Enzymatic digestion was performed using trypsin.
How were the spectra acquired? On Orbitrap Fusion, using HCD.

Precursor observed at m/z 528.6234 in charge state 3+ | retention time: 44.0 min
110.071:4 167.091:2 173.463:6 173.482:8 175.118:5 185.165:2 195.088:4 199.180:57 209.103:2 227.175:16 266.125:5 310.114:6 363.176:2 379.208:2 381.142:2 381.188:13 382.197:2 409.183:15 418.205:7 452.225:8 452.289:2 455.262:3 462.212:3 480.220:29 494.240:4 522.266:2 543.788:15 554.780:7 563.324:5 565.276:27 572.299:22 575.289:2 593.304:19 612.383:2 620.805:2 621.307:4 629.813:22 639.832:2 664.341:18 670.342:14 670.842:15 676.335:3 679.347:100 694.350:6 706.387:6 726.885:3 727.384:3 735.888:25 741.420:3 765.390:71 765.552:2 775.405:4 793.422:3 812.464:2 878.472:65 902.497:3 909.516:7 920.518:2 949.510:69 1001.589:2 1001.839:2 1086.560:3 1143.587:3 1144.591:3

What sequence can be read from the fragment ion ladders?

The precursor appears at m/z 528.6234 with charge 3+; its neutral mass is 1582.848 Da.

Reading from the C-terminal end, the y series starts at water plus a proton (19.018):
y1 175.118: +156.100 = R
y3 418.205: +243.087 = a gap consistent with D + Q, or E + N, or G + W
y4 565.276: +147.071 = F
y5 664.341: +99.065 = V
y6 765.390: +101.049 = T
y7 878.472: +113.082 = L/I
y8 949.510: +71.038 = A
y9 1086.560: +137.050 = H
y10 1143.587: +57.027 = G
Last y ion to whole peptide (MH+): 440.27 = a stretch of undetermined residues

b ladder, starting at 1.007 for a proton, read from the N-terminus:
b2 227.175: +226.168 = a gap consistent with L/I + L/I
b? 706.387: +479.212 = a stretch of undetermined residues
b? 920.518: +214.131 = a gap consistent with L/I + T

b 227.175 plus y 1143.587 differs from the neutral mass plus two protons by 214.10 = a gap consistent with D + V

The steps fix [226.168 Da][214.10 Da]GHALTVF[243.087 Da]R, where a mass stands for residues that they leave open. L = Leu or Ile.

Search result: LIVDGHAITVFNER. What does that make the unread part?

226.168: LI, 226.168 by calculation
214.10: VD, 214.095 by calculation
243.087: NE, 243.086 by calculation
Total: 1582.847 Da calculated, 1582.848 Da from the precursor.

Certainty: 0.99
Peaks accounted for: imm(H) 110.071, int. GH-CO 167.091, y1 175.118, int. GH 195.088, a2 199.180, int. HA 209.103, b2 227.175, int. GHA 266.125, int. DGH 310.114, int. GHAI 379.208, int. VDGH 409.183, y3 418.205, y9(2+) 543.788, y4 565.276, y10(2+) 572.299, y11-H2O(2+) 620.805, y11(2+) 629.813, y5 664.341, y12-H2O(2+) 670.342, y12-H2O(2+) iso1 670.842, y12(2+) 679.347, b7 706.387, y13-H2O(2+) 726.885, y13-H2O(2+) iso1 727.384, y13(2+) 735.888, y6 765.390, y7 878.472, b9 920.518, y8 949.510, y9 1086.560, y10 1143.587, y10 iso1 1144.591